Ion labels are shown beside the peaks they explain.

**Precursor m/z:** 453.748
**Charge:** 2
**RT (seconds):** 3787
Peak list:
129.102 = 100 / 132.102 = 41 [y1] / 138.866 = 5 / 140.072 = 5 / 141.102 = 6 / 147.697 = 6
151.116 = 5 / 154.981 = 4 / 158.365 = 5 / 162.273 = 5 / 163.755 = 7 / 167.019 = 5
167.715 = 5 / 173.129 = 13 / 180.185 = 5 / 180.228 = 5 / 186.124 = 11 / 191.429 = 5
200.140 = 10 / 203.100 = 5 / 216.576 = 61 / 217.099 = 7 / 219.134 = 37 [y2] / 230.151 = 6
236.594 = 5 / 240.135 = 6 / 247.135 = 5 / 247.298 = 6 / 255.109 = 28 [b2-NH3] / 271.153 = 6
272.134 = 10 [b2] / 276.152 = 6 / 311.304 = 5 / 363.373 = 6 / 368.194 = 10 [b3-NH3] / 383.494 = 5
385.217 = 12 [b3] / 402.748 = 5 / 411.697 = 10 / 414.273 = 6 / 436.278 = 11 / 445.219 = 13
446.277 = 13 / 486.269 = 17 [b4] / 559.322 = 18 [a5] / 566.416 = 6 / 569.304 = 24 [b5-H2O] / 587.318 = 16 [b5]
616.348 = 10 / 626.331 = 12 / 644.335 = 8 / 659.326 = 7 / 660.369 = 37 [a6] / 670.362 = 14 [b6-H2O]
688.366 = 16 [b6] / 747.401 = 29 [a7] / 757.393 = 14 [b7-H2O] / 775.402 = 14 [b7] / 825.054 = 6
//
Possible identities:
  DRLTTTSL 0.99
Explained intensity: 43%
Backbone bonds with an ion: 6 of 7
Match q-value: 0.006
Neutral mass: 905.481 Da

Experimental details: The origin of the sample is Homo sapiens. Conditions of this sample: material: peripheral blood mononuclear cells; clinical group: acute myeloid leukemia; extract: HLA-bound peptides (immunoprecipitation). The workflow contained no protease digestion step. Spectra were acquired by HCD fragmentation.